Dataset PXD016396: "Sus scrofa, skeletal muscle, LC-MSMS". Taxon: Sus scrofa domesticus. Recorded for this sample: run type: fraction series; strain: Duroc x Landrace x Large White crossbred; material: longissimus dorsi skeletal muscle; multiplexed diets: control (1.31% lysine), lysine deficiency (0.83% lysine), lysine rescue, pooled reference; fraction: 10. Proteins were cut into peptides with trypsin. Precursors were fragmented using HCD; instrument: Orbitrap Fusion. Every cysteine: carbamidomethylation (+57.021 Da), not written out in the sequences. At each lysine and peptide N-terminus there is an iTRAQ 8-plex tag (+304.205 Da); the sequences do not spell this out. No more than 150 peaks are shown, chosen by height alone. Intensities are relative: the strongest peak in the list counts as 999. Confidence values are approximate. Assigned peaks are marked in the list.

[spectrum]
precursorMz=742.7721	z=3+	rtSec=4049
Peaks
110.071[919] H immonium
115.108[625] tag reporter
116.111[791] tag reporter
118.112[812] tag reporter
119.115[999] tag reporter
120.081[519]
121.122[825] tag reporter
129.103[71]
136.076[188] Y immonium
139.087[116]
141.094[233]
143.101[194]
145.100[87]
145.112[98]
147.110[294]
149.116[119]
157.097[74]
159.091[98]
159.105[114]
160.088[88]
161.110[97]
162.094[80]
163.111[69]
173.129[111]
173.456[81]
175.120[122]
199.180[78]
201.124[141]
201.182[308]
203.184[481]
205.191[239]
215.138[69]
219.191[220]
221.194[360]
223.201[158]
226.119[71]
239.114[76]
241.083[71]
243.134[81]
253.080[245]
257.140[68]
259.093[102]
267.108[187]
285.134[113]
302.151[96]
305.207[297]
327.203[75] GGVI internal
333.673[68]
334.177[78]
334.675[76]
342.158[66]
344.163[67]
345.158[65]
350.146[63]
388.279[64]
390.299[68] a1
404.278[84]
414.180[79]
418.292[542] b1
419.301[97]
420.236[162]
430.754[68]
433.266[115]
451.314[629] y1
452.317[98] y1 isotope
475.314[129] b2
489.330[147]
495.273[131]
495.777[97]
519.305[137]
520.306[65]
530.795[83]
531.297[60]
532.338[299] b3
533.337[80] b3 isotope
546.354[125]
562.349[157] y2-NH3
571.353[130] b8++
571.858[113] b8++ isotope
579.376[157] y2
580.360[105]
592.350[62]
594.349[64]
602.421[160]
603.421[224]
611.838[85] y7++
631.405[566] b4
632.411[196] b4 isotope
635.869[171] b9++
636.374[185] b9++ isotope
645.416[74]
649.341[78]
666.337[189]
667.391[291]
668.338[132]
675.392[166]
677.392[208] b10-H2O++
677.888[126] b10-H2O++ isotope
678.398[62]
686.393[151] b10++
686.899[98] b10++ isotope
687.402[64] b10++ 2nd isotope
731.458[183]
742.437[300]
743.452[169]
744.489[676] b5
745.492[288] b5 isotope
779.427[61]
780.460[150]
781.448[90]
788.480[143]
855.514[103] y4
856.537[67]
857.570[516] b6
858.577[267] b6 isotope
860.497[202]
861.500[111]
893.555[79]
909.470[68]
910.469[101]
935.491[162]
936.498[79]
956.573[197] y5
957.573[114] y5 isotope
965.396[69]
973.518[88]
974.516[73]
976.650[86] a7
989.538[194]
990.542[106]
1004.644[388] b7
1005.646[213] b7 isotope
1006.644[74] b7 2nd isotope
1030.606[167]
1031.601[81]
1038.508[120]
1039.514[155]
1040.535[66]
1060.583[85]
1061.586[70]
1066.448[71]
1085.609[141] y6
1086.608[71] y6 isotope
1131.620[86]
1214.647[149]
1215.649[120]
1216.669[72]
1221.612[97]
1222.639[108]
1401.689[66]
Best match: IGGVILFHETLYQK
Certainty: secure
Calculated mass: 2225.3033 Da
Error: -4.0 ppm
Matched intensity: 48%
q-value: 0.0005
Neutral mass: 2225.294 Da
Order taken from the database: L11-Y12